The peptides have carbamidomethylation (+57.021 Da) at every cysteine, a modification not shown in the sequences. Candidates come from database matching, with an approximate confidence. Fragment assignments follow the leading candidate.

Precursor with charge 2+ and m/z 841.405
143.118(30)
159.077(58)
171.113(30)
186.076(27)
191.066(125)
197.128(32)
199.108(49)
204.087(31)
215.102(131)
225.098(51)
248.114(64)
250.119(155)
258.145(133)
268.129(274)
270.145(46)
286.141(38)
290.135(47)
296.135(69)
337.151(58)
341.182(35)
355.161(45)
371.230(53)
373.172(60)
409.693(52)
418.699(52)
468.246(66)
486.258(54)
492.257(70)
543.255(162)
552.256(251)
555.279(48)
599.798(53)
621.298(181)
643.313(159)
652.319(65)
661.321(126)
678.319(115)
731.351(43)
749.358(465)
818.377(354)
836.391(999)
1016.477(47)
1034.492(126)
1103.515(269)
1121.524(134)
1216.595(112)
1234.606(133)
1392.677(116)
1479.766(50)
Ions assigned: y2 +DG 191.066, y3 +V 290.135, b2 +HS 225.098, b3 +A 296.135, b5 +PV 492.257, b6 +E 621.298, b7 +G 678.319, b8 +A 749.358, b9 +S 836.391, b9^2 418.699, b11 +PT 1034.492, b12 +S 1121.524, b13 +I 1234.606, b14^2 +S 661.321, b15 +A 1392.677, b8-H2O 731.351, b9-H2O 818.377, b9-H2O^2 409.693, b11-H2O 1016.477, b12-H2O 1103.515, b12-H2O^2 552.256, b13-H2O 1216.595, b14-H2O^2 652.319, int AV-CO 143.118, int SA 159.077, int AV 171.113, int PV 197.128, int PT 199.108, int VD 215.102, int SAV 258.145, int VEG-H2O 268.129, int VEG 286.141, int ISAV 371.230, int SPTS 373.172, int PTSIS 486.258
Rank 1: HSAPVEGASPTSISAVDG
Match confidence: 99%
Explained intensity: 83% | Backbone bonds with an ion: 13 of 17 | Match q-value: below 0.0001 | Protein match: Class II histocompatibility antigen, M alpha chain (H2-DMa, P28078)

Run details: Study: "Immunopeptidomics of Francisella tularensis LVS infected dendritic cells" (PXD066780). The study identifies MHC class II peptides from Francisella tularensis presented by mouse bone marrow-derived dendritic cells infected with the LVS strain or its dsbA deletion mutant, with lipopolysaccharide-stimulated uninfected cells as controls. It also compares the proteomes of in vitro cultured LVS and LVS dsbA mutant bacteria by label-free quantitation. Note that the peptides were measured with no protease digestion. Source instrument: Q Exactive.